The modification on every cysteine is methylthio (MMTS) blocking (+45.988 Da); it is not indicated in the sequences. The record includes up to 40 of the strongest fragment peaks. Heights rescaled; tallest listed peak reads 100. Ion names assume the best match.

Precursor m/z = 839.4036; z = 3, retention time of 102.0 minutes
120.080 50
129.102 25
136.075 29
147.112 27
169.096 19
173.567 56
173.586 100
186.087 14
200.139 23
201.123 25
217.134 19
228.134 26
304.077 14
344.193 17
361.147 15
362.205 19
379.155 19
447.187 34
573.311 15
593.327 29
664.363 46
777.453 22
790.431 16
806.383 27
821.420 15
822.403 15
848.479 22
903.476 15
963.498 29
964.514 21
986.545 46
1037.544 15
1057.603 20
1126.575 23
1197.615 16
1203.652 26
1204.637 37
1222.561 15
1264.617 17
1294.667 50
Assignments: y1 147.112, y5 593.327, y6 664.363, y7 777.453, y8 848.479, y9 963.498, y10 1126.575, y11 1197.615, y12 1294.667, b2 186.087, b8 806.383, y1-H2O 129.102, PGC internal 304.077, PAYD internal 447.187, imm. F 120.080, imm. Y 136.075
ID: GQGVYLGMPGCLPAYDALAGEFIK
Confidence: 90%
PTMs: only the fixed ones
Molecular formula: C114H174N26O32S3
Monoisotopic mass: 2515.1950 Da
Precursor mass error: -2.4 ppm
Share of listed intensity explained: 43%
Bonds covered: 11 of 23
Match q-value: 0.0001
From protein: Endoplasmic reticulum resident protein 29 (Erp29, P57759)
Neutral mass: 2515.189 Da

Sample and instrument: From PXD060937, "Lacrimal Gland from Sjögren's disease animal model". The sample comes from Mus musculus. Recorded for this sample: material: lacrimal gland; strain: BALB/c; health: healthy control; time: 38 weeks of age; extract: urea lysate, S-Trap tryptic digest. Proteolytic enzyme: trypsin. MS instrument: Orbitrap Fusion ETD | fragmentation: HCD.